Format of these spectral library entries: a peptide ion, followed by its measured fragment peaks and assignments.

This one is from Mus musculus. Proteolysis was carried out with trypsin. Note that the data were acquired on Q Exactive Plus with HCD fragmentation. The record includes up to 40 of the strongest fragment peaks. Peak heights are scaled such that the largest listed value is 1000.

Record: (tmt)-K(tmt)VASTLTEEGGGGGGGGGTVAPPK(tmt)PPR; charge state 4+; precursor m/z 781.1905
230.169 Th / 343 cleaved tag
343.750 Th / 116 b_2(2+)
369.223 Th / 458 y_3
379.270 Th / 189 b_3(2+)
422.785 Th / 287 b_4(2+)
459.311 Th / 264
460.796 Th / 639 y_6(2+)
464.304 Th / 147 b_5-H2O(2+)
473.309 Th / 736 b_5(2+)
496.314 Th / 197 y_7(2+)
515.853 Th / 232
520.845 Th / 121 b_6-H2O(2+)
529.851 Th / 629 b_6(2+)
552.368 Th / 112 int. PPK(tmt)
571.369 Th / 254 b_7-H2O(2+)
580.375 Th / 521 b_7(2+)
630.898 Th / 138
635.890 Th / 197 b_8-H2O(2+)
644.895 Th / 613 b_8(2+)
709.416 Th / 518 b_9(2+)
737.927 Th / 232 b_10(2+)
757.532 Th / 117 b_3
766.435 Th / 165 b_11(2+)
767.435 Th / 187 y_15(2+)
776.690 Th / 164 precursor-H2O(4+)
776.941 Th / 182 precursor-NH3(4+)
794.948 Th / 116 b_12(2+)
795.947 Th / 189 y_16(2+)
823.458 Th / 109 b_13(2+)
823.533 Th / 172 y_5
824.457 Th / 224 y_17(2+)
852.467 Th / 113
852.967 Th / 392 y_18(2+)
903.557 Th / 112 y_6-NH3
917.489 Th / 195 y_19(2+)
920.584 Th / 1000 y_6
945.610 Th / 110 b_5
989.547 Th / 127
991.622 Th / 298 y_7
1090.689 Th / 117 y_8
ID confidence: near certain